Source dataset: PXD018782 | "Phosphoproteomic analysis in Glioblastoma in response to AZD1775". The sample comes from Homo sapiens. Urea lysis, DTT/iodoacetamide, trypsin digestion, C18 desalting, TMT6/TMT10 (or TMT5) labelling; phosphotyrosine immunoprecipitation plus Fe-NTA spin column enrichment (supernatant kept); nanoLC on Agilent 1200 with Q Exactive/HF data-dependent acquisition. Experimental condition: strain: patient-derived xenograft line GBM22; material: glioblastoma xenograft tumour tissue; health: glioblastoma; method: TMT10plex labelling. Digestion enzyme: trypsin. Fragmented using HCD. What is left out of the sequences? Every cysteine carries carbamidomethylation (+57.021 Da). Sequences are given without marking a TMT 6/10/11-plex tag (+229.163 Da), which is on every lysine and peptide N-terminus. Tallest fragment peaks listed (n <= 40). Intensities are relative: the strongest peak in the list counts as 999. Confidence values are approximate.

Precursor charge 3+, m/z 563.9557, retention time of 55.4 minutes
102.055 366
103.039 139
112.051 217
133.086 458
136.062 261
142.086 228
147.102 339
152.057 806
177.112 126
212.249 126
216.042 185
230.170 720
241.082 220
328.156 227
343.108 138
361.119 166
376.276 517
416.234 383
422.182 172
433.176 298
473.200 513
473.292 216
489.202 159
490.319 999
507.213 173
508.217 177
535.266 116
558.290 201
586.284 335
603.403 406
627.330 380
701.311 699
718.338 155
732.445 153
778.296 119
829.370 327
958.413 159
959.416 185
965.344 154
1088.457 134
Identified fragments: 376.276 [y1 +K]; 490.319 [y2 +N]; 603.403 [y3 +L]; 732.445 [y4 +E]; 473.200 [b1 +Y(ph)]; 586.284 [b2 +I]; 701.311 [b3 +D]; 829.370 [b4 +Q]; 958.413 [b5 +E]; 473.292 [y2-17]; 102.055 [E immonium]; 216.042 [Y(ph) immonium]; 230.170 [tag ion]; 959.416 [b5 13C]
What it could be:
  Y(ph)IDQEELNK - 0.99
Modified residues: phosphorylation on Y1 | Elemental formula: C66[13C]8H119N14[15N]2O26P | Error: +1.5 ppm | Stretches of unproven order: none